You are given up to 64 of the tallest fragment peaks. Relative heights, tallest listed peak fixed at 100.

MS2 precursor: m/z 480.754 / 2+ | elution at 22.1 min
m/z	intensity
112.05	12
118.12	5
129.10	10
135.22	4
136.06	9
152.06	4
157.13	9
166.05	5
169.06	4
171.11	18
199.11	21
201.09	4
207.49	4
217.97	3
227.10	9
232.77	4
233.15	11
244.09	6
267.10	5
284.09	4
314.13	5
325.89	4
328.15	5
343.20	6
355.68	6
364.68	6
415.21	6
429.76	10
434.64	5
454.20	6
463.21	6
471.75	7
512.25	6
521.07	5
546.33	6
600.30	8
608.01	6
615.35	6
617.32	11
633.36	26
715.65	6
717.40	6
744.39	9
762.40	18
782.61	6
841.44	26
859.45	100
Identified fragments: y2 +TL 233.15 | y5 +GKQ 546.33 | y6 +S 633.36 | y7 +E 762.40 | y8 +P 859.45 | b2 +TP 199.11 | b3 +E 328.15 | b6 +SGK 600.30 | b7²⁺ +Q 364.68 | b8²⁺ +T 415.21 | y3-H2O 343.20 | y6-H2O 615.35 | y7-H2O 744.39 | y8-H2O 841.44 | b5-H2O 454.20 | b7-H2O²⁺ 355.68 | a2 171.11 | precursor-H2O²⁺ 471.75 | PE internal 227.10 | PES internal 314.13
Best candidate: TPESGKQTL, 99%
Elemental formula: C40H69N11O16; Intensity explained: 65%; Bond coverage: 7 of 8; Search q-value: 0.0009; Neutral mass: 959.493 Da; Residues whose order the peaks leave open: G5-K6

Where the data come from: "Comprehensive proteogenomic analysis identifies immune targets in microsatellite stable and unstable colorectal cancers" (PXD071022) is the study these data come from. Source organism: Homo sapiens. Sample conditions: material: primary tumor tissue (rectum); clinical group: rectum adenocarcinoma; extract: HLA class I peptides (W6/32 immunoprecipitation). Proteolytic digestion was not part of the sample preparation. MS used: Orbitrap Ascend.